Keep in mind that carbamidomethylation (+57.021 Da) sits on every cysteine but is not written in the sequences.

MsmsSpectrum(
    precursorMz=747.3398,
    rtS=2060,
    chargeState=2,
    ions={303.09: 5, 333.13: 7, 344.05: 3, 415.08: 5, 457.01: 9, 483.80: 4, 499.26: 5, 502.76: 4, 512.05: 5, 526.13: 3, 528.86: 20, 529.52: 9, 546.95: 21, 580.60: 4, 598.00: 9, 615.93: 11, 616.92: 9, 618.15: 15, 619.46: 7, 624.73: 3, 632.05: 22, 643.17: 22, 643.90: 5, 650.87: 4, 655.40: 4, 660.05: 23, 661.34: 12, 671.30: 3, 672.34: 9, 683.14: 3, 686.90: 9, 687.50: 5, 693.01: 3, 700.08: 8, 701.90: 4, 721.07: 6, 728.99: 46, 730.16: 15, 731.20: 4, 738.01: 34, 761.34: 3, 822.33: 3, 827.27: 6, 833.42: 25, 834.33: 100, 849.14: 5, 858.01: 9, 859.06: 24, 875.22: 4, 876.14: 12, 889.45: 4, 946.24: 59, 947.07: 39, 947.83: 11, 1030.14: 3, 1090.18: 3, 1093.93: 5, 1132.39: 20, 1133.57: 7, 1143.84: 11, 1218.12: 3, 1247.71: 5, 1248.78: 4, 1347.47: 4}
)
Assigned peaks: b3-NH3 (344.05), b4-H2O (528.86), b4 (546.95), y6 (618.15), y11 2+ (624.73), a5 (632.05), b5-NH3 (643.17), b5 (660.05), b6-H2O (728.99), b6-H2O M+1 (730.16), parent-H2O 2+ (738.01), y8 (834.33), b7-H2O (858.01), b7-NH3 (859.06), b7 (876.14), b9-H2O (1030.14), b12 (1347.47)
Peptide: MNDWLSEN(+0.98)GLGEK (highly likely)
Modified residues: deamidation on N8
Theoretical neutral mass: 1492.6504 Da
Intensity explained: 49%
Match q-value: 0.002
Protein's organism: Trichococcus patagoniensis
Order not shown by the fragments: M1-N2, D3-W4, S6-E7, N8-E12

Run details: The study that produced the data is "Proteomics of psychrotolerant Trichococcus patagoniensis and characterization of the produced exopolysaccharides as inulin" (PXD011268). The sample is from Trichococcus patagoniensis. The sample: strain: DSM 18806T; material: cells; treatment: growth at 0 °C; extract: French press lysate, in-gel tryptic digest; fraction: gel slice a. Proteins were digested with trypsin. These are CID spectra acquired on LTQ Orbitrap. Expect fragment mass errors of up to 0.5 m/z.